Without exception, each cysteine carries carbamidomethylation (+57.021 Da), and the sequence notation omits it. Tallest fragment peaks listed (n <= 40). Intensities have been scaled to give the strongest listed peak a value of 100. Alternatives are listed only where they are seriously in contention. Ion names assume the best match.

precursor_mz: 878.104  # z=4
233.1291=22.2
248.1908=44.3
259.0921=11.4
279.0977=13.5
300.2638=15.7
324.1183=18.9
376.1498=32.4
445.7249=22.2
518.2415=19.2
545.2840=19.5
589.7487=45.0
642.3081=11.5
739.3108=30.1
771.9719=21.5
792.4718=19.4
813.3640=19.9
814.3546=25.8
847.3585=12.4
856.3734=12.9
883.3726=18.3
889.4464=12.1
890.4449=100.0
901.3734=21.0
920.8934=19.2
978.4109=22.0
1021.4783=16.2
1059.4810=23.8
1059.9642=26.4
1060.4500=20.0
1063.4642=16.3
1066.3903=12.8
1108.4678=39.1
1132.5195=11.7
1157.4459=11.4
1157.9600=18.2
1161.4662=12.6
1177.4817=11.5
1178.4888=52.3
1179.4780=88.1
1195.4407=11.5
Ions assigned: 248.19 (y2); 890.44 (y7); 445.72 (y7(2+)); 1021.48 (y8); 1157.45 (y18(2+)); 771.97 (y18(3+)); 792.47 (y7-H3PO4); 1132.52 (y9-H2O); 847.36 (y14-H3PO4(2+)); 920.89 (y15-H3PO4(2+)); 978.41 (y16-H3PO4(2+)); 1108.47 (y18-H3PO4(2+)); 324.12 (b3-NH3); 642.31 (b6-NH3); 813.36 (b8-H2O); 814.35 (b8-NH3); 901.37 (b9-NH3); 1063.46 (b10-H2O); 1178.49 (b11-H2O); 1179.48 (b11-NH3); 589.75 (b11-H2O(2+)); 259.09 (int. EE); 279.10 (int. YD); 376.15 (int. YDP)
Interpretation: QPDAK[+4.0251]DGDSYDPYDFS[+79.9663]DTEEEMPQVHT[+79.9663]PK[+4.0251] (65%) or QPDAK[+4.0251]DGDSYDPYDFSDT[+79.9663]EEEMPQVHT[+79.9663]PK[+4.0251] (20%)
The doubt is over which residue is modified.
Protein match: DNA replication licensing factor MCM3 (MCM3, P25205) | Protein's organism: Homo sapiens

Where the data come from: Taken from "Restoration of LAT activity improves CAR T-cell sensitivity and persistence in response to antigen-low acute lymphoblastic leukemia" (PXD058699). The sample was sourced from Homo sapiens. Proteins were digested with trypsin. For these measurements the instrument was Q Exactive HF-X and fragmentation was done by HCD.